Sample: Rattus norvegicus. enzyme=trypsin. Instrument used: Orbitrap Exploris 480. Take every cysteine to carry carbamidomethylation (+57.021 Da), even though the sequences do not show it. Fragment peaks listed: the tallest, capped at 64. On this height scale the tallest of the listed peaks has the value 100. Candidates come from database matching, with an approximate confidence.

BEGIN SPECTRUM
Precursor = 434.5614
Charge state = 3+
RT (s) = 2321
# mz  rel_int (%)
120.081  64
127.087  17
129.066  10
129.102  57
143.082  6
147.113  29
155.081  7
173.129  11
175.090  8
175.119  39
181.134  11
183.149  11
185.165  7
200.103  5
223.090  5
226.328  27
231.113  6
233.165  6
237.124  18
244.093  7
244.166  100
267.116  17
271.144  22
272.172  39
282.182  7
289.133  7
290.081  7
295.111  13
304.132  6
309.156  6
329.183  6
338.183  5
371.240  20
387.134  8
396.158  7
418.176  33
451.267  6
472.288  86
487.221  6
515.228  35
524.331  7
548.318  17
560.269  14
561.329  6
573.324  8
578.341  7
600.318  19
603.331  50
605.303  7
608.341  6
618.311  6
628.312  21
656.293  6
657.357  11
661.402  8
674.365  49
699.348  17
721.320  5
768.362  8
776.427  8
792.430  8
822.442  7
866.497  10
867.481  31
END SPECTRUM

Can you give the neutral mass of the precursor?
1300.662 Da, calculated as (m/z − 1.00728) × 3.

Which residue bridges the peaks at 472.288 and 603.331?
It works out to 131.043, which fits methionine (M) (residue mass 131.040).

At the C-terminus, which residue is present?
Arginine, i.e. R.

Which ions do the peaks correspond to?
y1 +R 175.119, y2 +P 272.172, y3 +V 371.240, y4 +T 472.288, y5 +M 603.331, y6 +A 674.365, b2 +KC 289.133, b3 +E 418.176, b4 +P 515.228, b5 +I 628.312, b6 +A 699.348, y8-18 866.497, y8-17 867.481, a5 600.318, internal-PIA 282.182, internal-AMT 304.132, internal-CEP 387.134

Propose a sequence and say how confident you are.
KCEPIAMTVPR, 99%
Likely co-fragmented peptide: AGAAEKDLPLYR (3+), giving b2 129.066, b3 200.103, y2 338.183, y3 451.267, y4 548.318, y5 661.402, y6 776.427